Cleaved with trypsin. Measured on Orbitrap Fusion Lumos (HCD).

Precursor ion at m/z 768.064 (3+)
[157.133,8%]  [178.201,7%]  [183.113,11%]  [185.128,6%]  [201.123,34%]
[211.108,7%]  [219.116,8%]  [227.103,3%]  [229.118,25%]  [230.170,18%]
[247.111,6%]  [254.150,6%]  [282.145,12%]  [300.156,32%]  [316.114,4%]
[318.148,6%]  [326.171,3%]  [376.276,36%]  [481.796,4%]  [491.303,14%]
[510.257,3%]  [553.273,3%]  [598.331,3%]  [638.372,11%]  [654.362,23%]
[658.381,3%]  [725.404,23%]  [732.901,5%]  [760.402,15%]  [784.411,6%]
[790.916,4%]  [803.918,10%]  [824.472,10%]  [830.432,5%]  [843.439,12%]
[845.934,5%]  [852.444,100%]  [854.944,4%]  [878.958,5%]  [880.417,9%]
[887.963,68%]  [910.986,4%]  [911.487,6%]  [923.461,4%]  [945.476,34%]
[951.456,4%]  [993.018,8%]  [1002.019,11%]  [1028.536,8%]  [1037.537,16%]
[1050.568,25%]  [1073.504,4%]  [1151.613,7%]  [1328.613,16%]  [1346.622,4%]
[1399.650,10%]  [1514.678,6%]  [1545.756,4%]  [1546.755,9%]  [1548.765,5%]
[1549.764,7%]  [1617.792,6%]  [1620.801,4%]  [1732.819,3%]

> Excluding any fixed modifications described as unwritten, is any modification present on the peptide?
Yes, it is modified: a TMT 6/10/11-plex tag on K19.

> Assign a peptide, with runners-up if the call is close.
EVALDAPSPDRTPEVSFDK[TMT6plex], near certain, 99%

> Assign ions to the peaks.
mz,ion
157.133,internal AL-CO
185.128,internal AL
201.123,a2
211.108,b2-H2O
227.103,internal PE
229.118,b2
230.170,tag ion
282.145,b3-H2O
300.156,b3
326.171,internal PEV
376.276,y1
491.303,y2
510.257,b5-H2O
553.273,internal PSPDR
638.372,y3
654.362,y9 2+
725.404,y4
760.402,y11 2+
803.918,y12 2+
824.472,y5
843.439,y13-H2O 2+
852.444,y13 2+
878.958,y14-H2O 2+
887.963,y14 2+
945.476,y15 2+
993.018,y16-H2O 2+
1002.019,y16 2+
1028.536,y17-H2O 2+
1037.537,y17 2+
1050.568,y7
1151.613,y8

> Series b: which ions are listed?
b2 and b3.